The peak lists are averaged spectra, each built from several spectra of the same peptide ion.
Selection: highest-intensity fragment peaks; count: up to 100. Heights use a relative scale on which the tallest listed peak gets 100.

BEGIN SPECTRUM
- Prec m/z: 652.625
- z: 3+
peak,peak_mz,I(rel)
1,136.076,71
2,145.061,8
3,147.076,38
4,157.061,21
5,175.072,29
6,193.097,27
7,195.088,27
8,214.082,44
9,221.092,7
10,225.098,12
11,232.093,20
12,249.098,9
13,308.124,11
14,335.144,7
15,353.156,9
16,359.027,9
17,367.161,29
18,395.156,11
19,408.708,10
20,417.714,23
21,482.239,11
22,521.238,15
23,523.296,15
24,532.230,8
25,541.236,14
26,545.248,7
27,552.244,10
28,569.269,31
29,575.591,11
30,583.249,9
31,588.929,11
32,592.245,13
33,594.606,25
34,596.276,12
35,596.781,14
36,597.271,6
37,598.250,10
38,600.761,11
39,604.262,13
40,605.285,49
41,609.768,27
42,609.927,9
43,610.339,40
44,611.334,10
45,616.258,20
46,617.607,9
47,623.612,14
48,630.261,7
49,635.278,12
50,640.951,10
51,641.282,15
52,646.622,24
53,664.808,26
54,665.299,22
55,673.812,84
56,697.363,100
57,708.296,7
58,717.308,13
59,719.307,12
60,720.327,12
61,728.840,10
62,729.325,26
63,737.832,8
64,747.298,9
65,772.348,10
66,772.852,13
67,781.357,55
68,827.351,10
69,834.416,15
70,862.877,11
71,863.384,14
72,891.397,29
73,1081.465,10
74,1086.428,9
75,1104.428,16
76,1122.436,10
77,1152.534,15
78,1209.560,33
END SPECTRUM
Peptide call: SSGYSQHGSGSSHSSGYRK - high
PTMs: none
Matched intensity: 78%
Bonds covered: 12 of 18
Species: Homo sapiens
Residues whose order the peaks leave open: S9-S12, G16-K19
Peak assignments: imm. Y (136.08), internal SG (145.06), a2 (147.08), b2-H2O (157.06), b2 (175.07), internal GY-CO (193.10), internal HG (195.09), b3-H2O (214.08), internal GY (221.09), internal SH (225.10), b3 (232.09), internal SGY (308.12), internal SQH-H2O (335.14), internal SQH (353.16), a4 (367.16), b4 (395.16), y7-H2O 2+ (408.71), y7 2+ (417.71), y4 (523.30), y16 3+ (575.59), b6-H2O (592.25), y17 3+ (594.61), y12-H2O 2+ (596.28), y12-NH3 2+ (596.78), y12 2+ (605.29), y5 (610.34), y5 iso1 (611.33), y18 3+ (623.61), b13 2+ (630.26), precursor-H2O 3+ (646.62), y13-H2O 2+ (664.81), y13-NH3 2+ (665.30), y13 2+ (673.81), y6 (697.36), b15-H2O 2+ (708.30), a7 (719.31), y14-H2O 2+ (728.84), y14-NH3 2+ (729.33), y14 2+ (737.83), b7 (747.30), y15-H2O 2+ (772.35), y15-NH3 2+ (772.85), y15 2+ (781.36), y7 (834.42), y16 2+ (862.88), y16 2+ iso1 (863.38), y17 2+ (891.40), b12-H2O (1104.43), b12 (1122.44), y11 (1152.53), y12 (1209.56)

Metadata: The analysed material came from Homo sapiens. The fragmentation method was HCD.